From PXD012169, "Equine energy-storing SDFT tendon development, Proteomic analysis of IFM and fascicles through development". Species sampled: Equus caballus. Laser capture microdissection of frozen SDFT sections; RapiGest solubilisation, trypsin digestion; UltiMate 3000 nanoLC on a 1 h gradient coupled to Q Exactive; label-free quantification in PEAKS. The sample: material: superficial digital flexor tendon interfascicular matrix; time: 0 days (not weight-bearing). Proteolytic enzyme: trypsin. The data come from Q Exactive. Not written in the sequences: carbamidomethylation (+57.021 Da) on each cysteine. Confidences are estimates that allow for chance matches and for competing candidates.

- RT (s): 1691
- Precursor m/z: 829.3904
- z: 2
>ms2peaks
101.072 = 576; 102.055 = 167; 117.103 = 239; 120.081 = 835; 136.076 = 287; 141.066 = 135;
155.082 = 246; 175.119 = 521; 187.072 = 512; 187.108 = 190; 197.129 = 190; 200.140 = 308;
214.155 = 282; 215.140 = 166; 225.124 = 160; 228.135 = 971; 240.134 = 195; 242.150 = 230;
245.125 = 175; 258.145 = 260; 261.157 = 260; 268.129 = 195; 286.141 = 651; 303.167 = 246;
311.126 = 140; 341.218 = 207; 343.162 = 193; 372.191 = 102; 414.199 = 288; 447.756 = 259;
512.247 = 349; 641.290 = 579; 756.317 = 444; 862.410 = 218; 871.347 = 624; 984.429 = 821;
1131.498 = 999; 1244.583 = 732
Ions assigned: {"175.119": "y1 +R", "512.247": "y4 +SYS", "641.290": "y5 +E", "756.317": "y6 +D", "871.347": "y7 +D", "984.429": "y8 +L", "1131.498": "y9 +F", "1244.583": "y10 +L", "187.072": "b2 +AD", "286.141": "b3 +V", "414.199": "b4 +Q", "245.125": "y2-NH3", "268.129": "b3-H2O", "258.145": "a3", "200.140": "int. VQ-CO", "214.155": "int. QL-CO", "228.135": "int. VQ", "242.150": "int. QL", "341.218": "int. VQL", "343.162": "int. DVQ", "101.072": "Q immonium", "102.055": "E immonium", "120.081": "F immonium", "136.076": "Y immonium"}
Putative IDs:
  ADVQLFLDDESYSR	firm
Mods: none
Monoisotopic mass: 1656.7631 Da
Precursor mass error: +1.9 ppm
Protein's organism: Equus caballus
Order not shown by the fragments: A1-D2, S11-S13